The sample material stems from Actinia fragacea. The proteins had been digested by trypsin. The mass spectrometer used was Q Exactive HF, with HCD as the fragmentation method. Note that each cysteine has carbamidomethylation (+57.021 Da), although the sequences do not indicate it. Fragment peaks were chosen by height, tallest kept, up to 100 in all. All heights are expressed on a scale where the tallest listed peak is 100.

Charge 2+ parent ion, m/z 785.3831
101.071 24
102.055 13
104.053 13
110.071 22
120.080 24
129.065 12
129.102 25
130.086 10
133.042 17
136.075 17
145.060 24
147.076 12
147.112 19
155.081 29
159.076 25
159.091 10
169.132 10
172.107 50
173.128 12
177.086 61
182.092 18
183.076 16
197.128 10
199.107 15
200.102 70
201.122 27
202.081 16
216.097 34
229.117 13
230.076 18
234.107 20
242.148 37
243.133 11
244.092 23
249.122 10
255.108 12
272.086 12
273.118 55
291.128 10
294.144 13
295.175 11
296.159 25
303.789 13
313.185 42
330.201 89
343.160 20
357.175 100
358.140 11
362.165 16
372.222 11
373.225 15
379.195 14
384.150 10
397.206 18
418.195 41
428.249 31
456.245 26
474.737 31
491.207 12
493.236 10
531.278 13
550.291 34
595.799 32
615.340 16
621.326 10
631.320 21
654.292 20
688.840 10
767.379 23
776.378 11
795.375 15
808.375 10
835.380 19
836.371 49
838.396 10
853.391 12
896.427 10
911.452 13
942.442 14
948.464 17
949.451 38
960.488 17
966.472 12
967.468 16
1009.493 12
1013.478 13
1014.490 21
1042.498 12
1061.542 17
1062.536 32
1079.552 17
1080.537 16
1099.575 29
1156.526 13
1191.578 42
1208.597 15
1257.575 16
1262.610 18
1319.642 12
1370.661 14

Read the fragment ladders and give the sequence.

A neutral mass of 1568.752 Da follows from the precursor at m/z 785.3831 with charge 2+.

Reading from the C-terminal end, the y series starts at water plus a proton (19.018):
y2 177.086: +158.068 = a gap consistent with A + S, or G + T
y3 234.107: +57.021 = G
y4 291.128: +57.021 = G
y5 362.165: +71.037 = A
y6 491.207: +129.042 = E
y 911.452: +420.245 = a stretch that the mass alone does not identify
y 1042.498: +131.046 = M
y 1156.526: +114.028 = N
y 1257.575: +101.049 = T
y 1370.661: +113.086 = L/I
Intact peptide (MH+) less the final y ion: 199.10 = a gap consistent with A + Q

b ions, from the N-terminus, starting at a proton (1.007):
b2 200.102: +199.095 = a gap consistent with A + Q
b3 313.185: +113.083 = L/I
b 853.391: +540.206 = a stretch that the mass alone does not identify
b 966.472: +113.081 = L/I
b 1079.552: +113.080 = L/I
b 1208.597: +129.045 = E

Across the two ladders, b 853.391 to the complement of y 911.452: 194.08 = a gap consistent with G + H

Putting the steps together: <199.095>LTNM<194.08>LLEAGG<158.068>. This is not a full sequence. I and L are not distinguished.

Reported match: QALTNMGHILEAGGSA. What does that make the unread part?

The gap of 199.095 is QA, calculated 199.096.
The gap of 194.08 is GH, calculated 194.080.
The gap of 158.068 is SA, calculated 158.069.
Whole peptide: calculated 1568.762 Da, measured 1568.752.

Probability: 0.99
Fragment matches: 177.086 (y2); 234.107 (y3); 291.128 (y4); 362.165 (y5); 491.207 (y6); 911.452 (y10); 1042.498 (y11); 1156.526 (y12); 1257.575 (y13); 1370.661 (y14); 200.102 (b2); 313.185 (b3); 853.391 (b8); 966.472 (b9); 1079.552 (b10); 1208.597 (b11); 159.076 (y2-H2O); 216.097 (y3-H2O); 273.118 (y4-H2O); 182.092 (b2-H2O); 183.076 (b2-NH3); 295.175 (b3-H2O); 296.159 (b3-NH3); 397.206 (b4-NH3); 835.380 (b8-H2O); 836.371 (b8-NH3); 418.195 (b8-H2O(2+)); 948.464 (b9-H2O); 949.451 (b9-NH3); 474.737 (b9-H2O(2+)); 1061.542 (b10-H2O); 1062.536 (b10-NH3); 531.278 (b10-H2O(2+)); 1191.578 (b11-NH3); 595.799 (b11-H2O(2+)); 1262.610 (b12-NH3); 631.320 (b12-H2O(2+)); 1319.642 (b13-NH3); 688.840 (b14-NH3(2+)); 101.071 (a1); 172.107 (a2); 776.378 (parent-H2O(2+)); 129.065 (internal-AG); 145.060 (internal-GS); 202.081 (internal-GGS); 243.133 (internal-LE); 102.055 (E immonium); 104.053 (M immonium); 110.071 (H immonium)